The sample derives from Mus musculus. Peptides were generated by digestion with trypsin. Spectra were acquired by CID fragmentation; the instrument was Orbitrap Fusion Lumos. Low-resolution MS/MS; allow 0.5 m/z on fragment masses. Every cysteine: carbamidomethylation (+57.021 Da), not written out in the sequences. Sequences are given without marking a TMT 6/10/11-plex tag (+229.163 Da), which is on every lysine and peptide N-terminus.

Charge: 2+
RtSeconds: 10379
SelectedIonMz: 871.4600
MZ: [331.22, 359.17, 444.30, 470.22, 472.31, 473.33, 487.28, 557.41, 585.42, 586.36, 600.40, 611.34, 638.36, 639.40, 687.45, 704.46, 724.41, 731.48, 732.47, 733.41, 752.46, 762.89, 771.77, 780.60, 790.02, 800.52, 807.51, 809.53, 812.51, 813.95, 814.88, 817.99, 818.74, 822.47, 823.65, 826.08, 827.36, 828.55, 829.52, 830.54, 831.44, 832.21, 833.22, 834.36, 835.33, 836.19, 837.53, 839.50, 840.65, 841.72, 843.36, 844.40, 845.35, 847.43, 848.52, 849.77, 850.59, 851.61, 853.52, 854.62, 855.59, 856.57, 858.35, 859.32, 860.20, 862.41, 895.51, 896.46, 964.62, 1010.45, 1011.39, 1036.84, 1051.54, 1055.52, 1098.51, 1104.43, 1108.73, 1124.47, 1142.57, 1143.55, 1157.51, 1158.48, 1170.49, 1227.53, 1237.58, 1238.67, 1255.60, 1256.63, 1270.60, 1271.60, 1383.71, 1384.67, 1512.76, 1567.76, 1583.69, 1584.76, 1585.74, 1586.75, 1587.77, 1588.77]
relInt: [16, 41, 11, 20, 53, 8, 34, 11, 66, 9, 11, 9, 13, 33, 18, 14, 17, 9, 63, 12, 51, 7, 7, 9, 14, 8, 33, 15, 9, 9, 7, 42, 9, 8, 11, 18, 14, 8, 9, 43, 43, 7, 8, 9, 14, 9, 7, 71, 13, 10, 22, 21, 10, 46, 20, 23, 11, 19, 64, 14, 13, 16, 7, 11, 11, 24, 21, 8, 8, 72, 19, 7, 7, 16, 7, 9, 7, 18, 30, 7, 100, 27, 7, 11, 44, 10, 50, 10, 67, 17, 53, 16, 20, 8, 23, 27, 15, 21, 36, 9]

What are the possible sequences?
1. ELLFYCSLPQSR | 0.99

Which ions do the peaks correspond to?
a1 331.22
b1 359.17
a2 444.30
y4-NH3 470.22
b2 472.31
b2 13C 473.33
y4 487.28
a3 557.41
b3 585.42
b3 13C 586.36
y5 600.40
y6 687.45
a4 704.46
b4 732.47
b4 13C 733.41
y7 847.43
y7 13C 848.52
parent-H2O²⁺ 862.41
b5 895.51
b5 13C 896.46
y8 1010.45
y8 13C 1011.39
b6 1055.52
b7-H2O 1124.47
b7 1142.57
b7 13C 1143.55
y9 1157.51
y9 13C 1158.48
b8 1255.60
b8 13C 1256.63
y10 1270.60
y10 13C 1271.60
y11 1383.71
y11 13C 1384.67
b11 1567.76